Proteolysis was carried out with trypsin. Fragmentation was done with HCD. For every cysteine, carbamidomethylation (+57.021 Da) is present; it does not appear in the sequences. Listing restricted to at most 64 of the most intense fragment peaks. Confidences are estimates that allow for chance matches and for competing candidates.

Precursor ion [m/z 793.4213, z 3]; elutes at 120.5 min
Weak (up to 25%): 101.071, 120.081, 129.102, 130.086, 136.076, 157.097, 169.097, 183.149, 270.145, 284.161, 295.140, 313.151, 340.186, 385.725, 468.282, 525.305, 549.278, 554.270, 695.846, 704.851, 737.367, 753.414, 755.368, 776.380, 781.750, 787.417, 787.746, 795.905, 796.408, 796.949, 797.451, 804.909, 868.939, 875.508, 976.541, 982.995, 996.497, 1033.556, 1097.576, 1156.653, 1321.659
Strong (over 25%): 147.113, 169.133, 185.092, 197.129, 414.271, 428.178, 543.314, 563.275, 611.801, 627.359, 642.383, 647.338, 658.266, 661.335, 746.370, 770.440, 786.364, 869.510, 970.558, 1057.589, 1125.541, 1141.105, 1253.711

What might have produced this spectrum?
PSQDTEKPLEPVSTVQVEPAVK
Confidence in the match: confident, 99%

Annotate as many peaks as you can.
1057.589  y10+
770.440  y7+
414.271  y4+
1125.541  b10+
627.359  y12++
661.335  b12++
1253.711  y12+
642.383  y6+
869.510  y8+
611.801  b11++
185.092  b2+
970.558  y9+
746.370  b14-H2O++
786.364  b7+
658.266  b6+
169.133  int PV-CO
543.314  y5+
147.113  y1+
1141.105  y21++
197.129  int PV
428.178  b4+
563.275  b10++
340.186  int PLE
755.368  b14++
157.097  a2+
796.408  b15-H2O++ iso1
295.140  b3-H2O+
787.746  p-NH3+++
101.071  Q immonium
1156.653  y11+
704.851  b13++
129.102  y1-H2O+
313.151  b3+
1321.659  b12+
797.451  y15++ iso1
868.939  b16++
169.097  int PA
753.414  y7-NH3+
795.905  b15-H2O++
468.282  int EKPL
1033.556  y19++
284.161  int PVS
996.497  b9+
804.909  b15++
130.086  y1-NH3+
525.305  y5-H2O+
1097.576  y20++
982.995  b18++
787.417  p-H2O+++
796.949  y15++
554.270  b10-H2O++
385.725  y7++
695.846  b13-H2O++

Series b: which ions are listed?
b2, b3, b4, b6, b7, b9, b10, b11, b12, b13, b14, b15, b16 and b18.

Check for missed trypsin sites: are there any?
Missed sites: 0.

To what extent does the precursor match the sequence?
The mass error is +1.8 ppm, as the calculated m/z is 793.4198.

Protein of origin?
Protein PRRC2C (PRRC2C, Q9Y520), residues 1099 to 1120.